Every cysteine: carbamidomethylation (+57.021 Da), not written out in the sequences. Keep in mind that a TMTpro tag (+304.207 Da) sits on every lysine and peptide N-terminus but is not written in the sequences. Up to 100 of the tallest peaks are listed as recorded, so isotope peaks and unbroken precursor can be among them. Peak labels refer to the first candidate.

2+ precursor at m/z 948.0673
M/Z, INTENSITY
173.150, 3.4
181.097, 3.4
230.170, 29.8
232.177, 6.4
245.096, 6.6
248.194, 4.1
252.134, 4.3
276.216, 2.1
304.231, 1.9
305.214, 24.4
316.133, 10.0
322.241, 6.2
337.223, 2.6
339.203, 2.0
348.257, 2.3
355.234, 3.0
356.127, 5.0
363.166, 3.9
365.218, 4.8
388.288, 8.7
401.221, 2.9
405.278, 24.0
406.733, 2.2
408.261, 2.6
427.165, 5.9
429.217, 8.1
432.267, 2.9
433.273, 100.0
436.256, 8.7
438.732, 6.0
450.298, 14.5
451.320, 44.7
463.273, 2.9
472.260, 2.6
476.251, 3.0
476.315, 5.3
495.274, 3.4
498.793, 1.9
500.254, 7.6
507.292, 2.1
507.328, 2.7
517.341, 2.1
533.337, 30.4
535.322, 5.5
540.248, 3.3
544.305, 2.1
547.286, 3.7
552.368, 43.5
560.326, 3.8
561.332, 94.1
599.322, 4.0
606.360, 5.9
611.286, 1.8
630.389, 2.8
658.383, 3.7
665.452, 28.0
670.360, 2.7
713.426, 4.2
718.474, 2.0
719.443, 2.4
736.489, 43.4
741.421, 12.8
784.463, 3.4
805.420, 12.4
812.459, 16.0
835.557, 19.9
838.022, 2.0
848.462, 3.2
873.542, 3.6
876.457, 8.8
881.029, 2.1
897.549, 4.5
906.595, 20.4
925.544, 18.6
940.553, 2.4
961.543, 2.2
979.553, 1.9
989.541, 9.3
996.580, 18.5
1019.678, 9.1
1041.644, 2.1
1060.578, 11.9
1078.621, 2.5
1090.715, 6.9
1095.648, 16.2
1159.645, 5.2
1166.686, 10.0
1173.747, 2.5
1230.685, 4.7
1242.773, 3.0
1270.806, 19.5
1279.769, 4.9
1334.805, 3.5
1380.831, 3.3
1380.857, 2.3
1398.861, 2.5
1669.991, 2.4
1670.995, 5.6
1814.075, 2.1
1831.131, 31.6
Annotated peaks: 451.320 (y1 +K), 552.368 (y2 +T), 665.452 (y3 +L), 736.489 (y4 +A), 835.557 (y5 +V), 906.595 (y6 +A), 1019.678 (y7 +L), 1090.715 (y8 +A), 1334.805 (y10 +PM[+15.9949]), 433.273 (b1 +Q), 561.332 (b2 +Q), 658.383 (b3 +P), 805.420 (b4 +M[+15.9949]), 876.457 (b5 +A), 989.541 (b6 +L), 1060.578 (b7 +A), 1159.645 (b8 +V), 1230.685 (b9 +A), 718.474 (y4-H2O), 1173.747 (y9-CH4SO), 1270.806 (y10-CH4SO), 1398.861 (y11-CH4SO), 544.305 (b2-NH3), 741.421 (b4-CH4SO), 812.459 (b5-CH4SO), 925.544 (b6-CH4SO), 996.580 (b7-CH4SO), 1095.648 (b8-CH4SO), 1166.686 (b9-CH4SO), 1279.769 (b10-CH4SO), 405.278 (a1), 533.337 (a2), 630.389 (a3), 848.462 (a5), 961.543 (a6), 245.096 (internal PM[+15.9949]), 316.133 (internal PM[+15.9949]A), 355.234 (internal ALAV), 429.217 (internal PM[+15.9949]AL), 500.254 (internal PM[+15.9949]ALA), 599.322 (internal PM[+15.9949]ALAV), 305.214 (tag ion)
Peptide matches:
1. QQPM[+15.9949]ALAVALTK, 0.99
Elemental formula: C72[13C]14H149N17[15N]4O23S
Precursor mass error: -0.3 ppm
Matched intensity: 73%
Protein's organism: Homo sapiens

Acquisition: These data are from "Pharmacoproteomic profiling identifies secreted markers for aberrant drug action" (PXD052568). Source organism: Homo sapiens. The study profiled the effects of 46 drugs and 8 tool compounds with different levels of liver-injury concern on the secretome of HepaRG hepatocyte-like cells, using TMT-based proteomics. Intracellular thermal proteome profiling was used to link dysregulated mechanisms to extracellular markers. Secretome or cell samples prepared by SP3 with trypsin/LysC digestion, TMT or TMTpro labelling, and high-pH reversed-phase fractionation. Nano-LC C18 (50 cm) separation, data-dependent HCD on Q Exactive or Orbitrap Fusion Lumos. Recorded for this sample: strain: HepaRG. Proteolytic enzyme: trypsin.